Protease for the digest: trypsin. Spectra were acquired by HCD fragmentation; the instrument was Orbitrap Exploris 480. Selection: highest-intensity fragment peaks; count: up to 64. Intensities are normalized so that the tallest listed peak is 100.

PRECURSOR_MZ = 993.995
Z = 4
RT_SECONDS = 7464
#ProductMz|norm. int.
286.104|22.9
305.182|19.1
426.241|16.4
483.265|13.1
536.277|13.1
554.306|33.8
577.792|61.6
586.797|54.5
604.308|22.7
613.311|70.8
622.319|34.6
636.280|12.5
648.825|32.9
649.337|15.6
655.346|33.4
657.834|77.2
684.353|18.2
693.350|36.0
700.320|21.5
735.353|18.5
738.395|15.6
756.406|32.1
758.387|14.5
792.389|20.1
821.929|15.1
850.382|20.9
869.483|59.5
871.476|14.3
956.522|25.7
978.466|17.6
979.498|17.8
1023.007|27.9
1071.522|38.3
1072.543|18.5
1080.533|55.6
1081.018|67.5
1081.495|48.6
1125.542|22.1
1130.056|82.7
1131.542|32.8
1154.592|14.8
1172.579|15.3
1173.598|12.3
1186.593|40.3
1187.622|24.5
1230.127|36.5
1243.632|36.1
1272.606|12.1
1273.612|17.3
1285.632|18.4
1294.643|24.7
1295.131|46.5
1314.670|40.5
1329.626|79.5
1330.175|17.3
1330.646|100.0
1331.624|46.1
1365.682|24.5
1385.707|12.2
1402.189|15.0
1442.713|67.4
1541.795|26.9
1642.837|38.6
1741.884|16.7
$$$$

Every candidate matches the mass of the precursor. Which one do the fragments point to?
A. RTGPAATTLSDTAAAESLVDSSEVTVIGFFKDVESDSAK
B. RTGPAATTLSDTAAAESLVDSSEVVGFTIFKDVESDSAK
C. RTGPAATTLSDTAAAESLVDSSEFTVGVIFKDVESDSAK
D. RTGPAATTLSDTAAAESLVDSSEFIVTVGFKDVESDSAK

The answer is A, RTGPAATTLSDTAAAESLVDSSEVTVIGFFKDVESDSAK.

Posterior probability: 0.99
Assigned peaks:
mz,ion
305.182,y3
426.241,b9-H2O²⁺
483.265,b5
536.277,b11²⁺
554.306,b6
577.792,b12-H2O²⁺
586.797,b12²⁺
613.311,b13-H2O²⁺
622.319,b13²⁺
636.280,y6
648.825,b14-H2O²⁺
655.346,b7
657.834,b14²⁺
684.353,b15-H2O²⁺
693.350,b15²⁺
735.353,y7
738.395,b8-H2O
756.406,b8
792.389,b17-H2O²⁺
821.929,y15²⁺
850.382,y8
869.483,b9
956.522,b10
978.466,y9
979.498,y18²⁺
1023.007,y19²⁺
1071.522,b11
1080.533,y20²⁺
1125.542,y10
1130.056,y21²⁺
1154.592,b12-H2O
1172.579,b12
1186.593,y22²⁺
1230.127,y23²⁺
1243.632,b13
1272.606,y11
1273.612,y11 13C
1285.632,y24-H2O²⁺
1294.643,y24²⁺
1314.670,b14
1329.626,y12
1330.175,y25²⁺
1365.682,y26²⁺
1385.707,b15
1442.713,y13
1541.795,y14
1642.837,y15
1741.884,y16